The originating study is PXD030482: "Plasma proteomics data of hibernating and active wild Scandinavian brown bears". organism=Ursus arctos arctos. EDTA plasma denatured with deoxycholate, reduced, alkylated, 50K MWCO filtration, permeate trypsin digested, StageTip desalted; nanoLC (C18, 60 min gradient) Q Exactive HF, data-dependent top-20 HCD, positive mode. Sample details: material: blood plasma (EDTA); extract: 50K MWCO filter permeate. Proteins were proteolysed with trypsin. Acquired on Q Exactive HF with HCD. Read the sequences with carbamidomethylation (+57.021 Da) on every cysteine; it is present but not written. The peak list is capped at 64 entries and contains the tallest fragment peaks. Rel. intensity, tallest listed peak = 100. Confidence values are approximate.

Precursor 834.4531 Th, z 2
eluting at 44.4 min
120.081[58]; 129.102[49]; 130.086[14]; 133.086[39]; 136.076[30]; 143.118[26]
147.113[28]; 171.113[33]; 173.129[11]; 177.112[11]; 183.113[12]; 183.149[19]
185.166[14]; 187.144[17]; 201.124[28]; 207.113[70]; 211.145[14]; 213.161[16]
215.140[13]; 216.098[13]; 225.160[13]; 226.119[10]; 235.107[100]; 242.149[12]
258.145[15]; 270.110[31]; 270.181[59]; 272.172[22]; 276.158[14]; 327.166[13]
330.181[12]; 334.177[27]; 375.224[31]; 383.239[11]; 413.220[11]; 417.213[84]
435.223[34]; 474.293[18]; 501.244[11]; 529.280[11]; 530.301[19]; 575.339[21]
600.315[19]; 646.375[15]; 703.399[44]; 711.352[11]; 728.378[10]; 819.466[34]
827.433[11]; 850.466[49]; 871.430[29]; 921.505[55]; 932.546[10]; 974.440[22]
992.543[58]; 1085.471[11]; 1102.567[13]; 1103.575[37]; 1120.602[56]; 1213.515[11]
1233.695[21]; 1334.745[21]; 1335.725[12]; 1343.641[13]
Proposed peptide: SFVTIQAAFGATVVEK
Confidence: firm
Other candidates: n/a
Mods: none; Chemical formula: C77H122N18O23; Mass error: -0.8 ppm; Explained intensity: 62%; Bonds covered: 14 of 15; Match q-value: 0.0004; Neutral mass: 1666.892 Da; Residues the ladder does not order: S1-F2
Marked peaks: 147.113 (y1+), 276.158 (y2+), 375.224 (y3+), 474.293 (y4+), 575.339 (y5+), 646.375 (y6+), 703.399 (y7+), 850.466 (y8+), 921.505 (y9+), 992.543 (y10+), 1120.602 (y11+), 1233.695 (y12+), 1334.745 (y13+), 235.107 (b2+), 334.177 (b3+), 435.223 (b4+), 129.102 (y1-H2O+), 130.086 (y1-NH3+), 258.145 (y2-H2O+), 1103.575 (y11-NH3+), 417.213 (b4-H2O+), 530.301 (b5-H2O+), 207.113 (a2+), 173.129 (VT-CO internal), 183.113 (VT-H2O internal), 187.144 (TI-CO internal), 201.124 (VT internal), 215.140 (TI internal), 242.149 (IQ internal), 120.081 (immonium F)